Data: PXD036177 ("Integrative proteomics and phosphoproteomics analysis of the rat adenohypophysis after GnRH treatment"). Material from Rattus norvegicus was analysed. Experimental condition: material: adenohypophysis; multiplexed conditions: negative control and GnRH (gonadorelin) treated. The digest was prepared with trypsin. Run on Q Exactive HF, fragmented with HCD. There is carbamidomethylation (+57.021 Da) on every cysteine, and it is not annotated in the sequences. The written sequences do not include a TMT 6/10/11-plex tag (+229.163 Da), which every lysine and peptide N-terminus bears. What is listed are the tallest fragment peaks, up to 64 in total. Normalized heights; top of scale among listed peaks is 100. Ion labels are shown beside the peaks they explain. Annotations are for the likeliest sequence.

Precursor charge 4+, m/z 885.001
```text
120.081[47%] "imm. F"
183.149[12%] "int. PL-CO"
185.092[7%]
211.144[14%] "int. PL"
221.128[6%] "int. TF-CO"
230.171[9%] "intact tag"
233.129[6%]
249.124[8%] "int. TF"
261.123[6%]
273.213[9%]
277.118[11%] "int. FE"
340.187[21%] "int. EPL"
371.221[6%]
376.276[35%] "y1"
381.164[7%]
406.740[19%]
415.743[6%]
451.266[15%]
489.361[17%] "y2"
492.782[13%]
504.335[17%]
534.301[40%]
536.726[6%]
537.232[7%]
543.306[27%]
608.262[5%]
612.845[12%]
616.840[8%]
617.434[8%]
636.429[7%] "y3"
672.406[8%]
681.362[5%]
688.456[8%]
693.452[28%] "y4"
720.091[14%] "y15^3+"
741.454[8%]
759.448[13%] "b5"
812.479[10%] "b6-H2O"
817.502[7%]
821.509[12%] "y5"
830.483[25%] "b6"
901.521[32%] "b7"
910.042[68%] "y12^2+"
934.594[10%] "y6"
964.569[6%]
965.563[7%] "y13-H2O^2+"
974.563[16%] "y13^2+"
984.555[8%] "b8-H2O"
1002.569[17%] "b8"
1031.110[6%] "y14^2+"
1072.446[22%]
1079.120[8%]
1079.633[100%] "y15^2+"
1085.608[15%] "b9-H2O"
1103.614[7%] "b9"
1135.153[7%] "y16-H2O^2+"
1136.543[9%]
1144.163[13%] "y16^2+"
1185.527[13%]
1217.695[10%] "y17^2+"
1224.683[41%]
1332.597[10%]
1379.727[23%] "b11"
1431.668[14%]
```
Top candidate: LESLSAATTFEPLEPVKDTDIQGFLK (confidence 99%)
Molecular formula: C153[13C]12H265N32[15N]3O49; Calculated monoisotopic mass: 3535.9634 Da; Matched intensity: 62%; Backbone bonds with an ion: 16 of 25; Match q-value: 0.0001; Protein: Nuclear pore complex protein Nup93 (Nup93, Q66HC5); Position in protein: 78-103; Precursor neutral mass: 3535.975 Da; Order taken from the database: L1-S5, P15-D20